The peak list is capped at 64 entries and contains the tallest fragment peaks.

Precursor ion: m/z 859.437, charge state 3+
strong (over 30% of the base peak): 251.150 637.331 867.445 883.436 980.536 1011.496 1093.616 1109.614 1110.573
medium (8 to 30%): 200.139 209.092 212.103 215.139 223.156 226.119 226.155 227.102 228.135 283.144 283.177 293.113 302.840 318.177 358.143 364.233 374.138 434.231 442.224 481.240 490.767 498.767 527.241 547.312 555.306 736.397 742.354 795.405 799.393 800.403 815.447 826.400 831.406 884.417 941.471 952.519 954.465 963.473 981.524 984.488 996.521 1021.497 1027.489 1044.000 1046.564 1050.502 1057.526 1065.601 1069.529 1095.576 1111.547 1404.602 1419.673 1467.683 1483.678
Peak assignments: 318.177: y3, 358.143: internal PEM, 434.231: b7^2, 442.224: y8^2, 481.240: y4, 490.767: b8^2, 547.312: b9^2, 637.331: y6, 736.397: y7, 742.354: y14^2, 795.405: b14-17^2, 867.445: b7, 883.436: y8, 980.536: b8, 1027.489: y10, 1093.616: b9, 1483.678: y14
Candidates, best first:
1) THLRDMIILPEMVGSM(ox)VGVYNGK | 50%
2) THLRDMIILPEM(ox)VGSMVGVYNGK | 25%
3) THLRDM(ox)IILPEMVGSMVGVYNGK | 15%
The site of the modification is ambiguous.
From protein: Small ribosomal subunit protein uS19 (Rps15, P62843)
Location: 78-100
Taxon: Mus musculus
Observed mass: 2575.289 Da

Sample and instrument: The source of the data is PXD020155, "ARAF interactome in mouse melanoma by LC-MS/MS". Organism(s): Mus musculus. Sample conditions: strain: NRAS-mutated mouse melanoma cells; material: cultured melanoma cells; medium: HAM F-12 with 10% fetal bovine serum; extract: anti-ARAF immunoprecipitation, on-bead tryptic digest. Protein cleavage by trypsin. Fragment spectra were generated by HCD and measured on Q Exactive HF-X.